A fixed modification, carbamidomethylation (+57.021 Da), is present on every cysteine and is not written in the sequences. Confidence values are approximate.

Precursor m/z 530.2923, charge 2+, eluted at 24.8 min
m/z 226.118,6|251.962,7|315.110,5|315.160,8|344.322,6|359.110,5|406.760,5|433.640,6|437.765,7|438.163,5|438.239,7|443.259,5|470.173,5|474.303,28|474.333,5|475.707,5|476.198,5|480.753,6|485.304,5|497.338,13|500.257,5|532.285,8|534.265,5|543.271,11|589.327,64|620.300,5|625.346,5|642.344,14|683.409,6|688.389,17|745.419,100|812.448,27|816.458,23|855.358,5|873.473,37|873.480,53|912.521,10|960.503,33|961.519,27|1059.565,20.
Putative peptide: VSGAGVDSVIR (0.99)
Modifications: none | Molecular formula: C44H78N14O16 | Calculated monoisotopic mass: 1058.5720 Da | Bonds covered: 7 of 10 | Protein: Transcription antitermination protein NusB (nusB, B8H535) | Residues: 25-35 | Measured neutral mass: 1058.570 Da | Order taken from the database: S8-R11
Peak assignments: 226.118 (b3-H2O), 315.160 (b4), 474.303 (y4), 480.753 (y10++), 589.327 (y5), 688.389 (y6), 745.419 (y7), 816.458 (y8), 873.480 (y9), 960.503 (y10)

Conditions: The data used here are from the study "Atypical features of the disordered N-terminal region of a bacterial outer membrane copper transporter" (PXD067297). Origin (species): Caulobacter vibrioides NA1000. Conditions of this sample: strain: NA1000; medium: PYE. Proteins were subjected to digestion with trypsin. The data come from timsTOF Pro.